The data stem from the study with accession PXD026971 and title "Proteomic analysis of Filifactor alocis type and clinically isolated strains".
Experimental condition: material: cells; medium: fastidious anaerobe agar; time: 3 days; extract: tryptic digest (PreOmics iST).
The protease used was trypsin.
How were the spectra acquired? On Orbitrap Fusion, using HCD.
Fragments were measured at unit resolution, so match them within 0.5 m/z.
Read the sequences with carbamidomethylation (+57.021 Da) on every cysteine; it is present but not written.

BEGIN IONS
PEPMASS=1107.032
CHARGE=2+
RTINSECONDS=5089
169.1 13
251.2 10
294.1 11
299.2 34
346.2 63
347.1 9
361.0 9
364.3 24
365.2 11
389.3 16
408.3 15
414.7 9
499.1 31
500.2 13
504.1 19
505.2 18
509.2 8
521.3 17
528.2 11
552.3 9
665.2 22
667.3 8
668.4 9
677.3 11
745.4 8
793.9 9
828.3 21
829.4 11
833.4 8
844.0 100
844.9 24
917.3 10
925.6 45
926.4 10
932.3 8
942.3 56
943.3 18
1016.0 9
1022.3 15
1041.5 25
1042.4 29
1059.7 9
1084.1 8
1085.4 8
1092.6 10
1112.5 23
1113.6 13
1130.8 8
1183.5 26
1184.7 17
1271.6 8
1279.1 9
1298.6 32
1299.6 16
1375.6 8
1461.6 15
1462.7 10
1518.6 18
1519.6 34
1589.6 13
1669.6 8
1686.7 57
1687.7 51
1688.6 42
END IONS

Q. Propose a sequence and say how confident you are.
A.
#1 ISYYPAGYDAAVNYGSLNFK (confidence 99%)

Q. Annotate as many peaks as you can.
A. y2 = 294.1, b3-H2O = 346.2, b3 = 364.3, y3 = 408.3, a4 = 499.1, y4-NH3 = 504.1, b4-H2O = 509.2, y4 = 521.3, y6 = 665.2, a6 = 667.3, b6-H2O = 677.3, y7 = 828.3, y7 13C = 829.4, y16^2 = 844.0, y17^2 = 925.6, y8 = 942.3, y8 13C = 943.3, y9 = 1041.5, y10 = 1112.5, y10 13C = 1113.6, y11 = 1183.5, b12 = 1271.6, y12 = 1298.6, y12 13C = 1299.6, y13 = 1461.6, y13 13C = 1462.7, y14 = 1518.6, y15 = 1589.6, y16-NH3 = 1669.6, y16 = 1686.7, y16 13C = 1687.7

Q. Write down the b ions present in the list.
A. b3 and b12.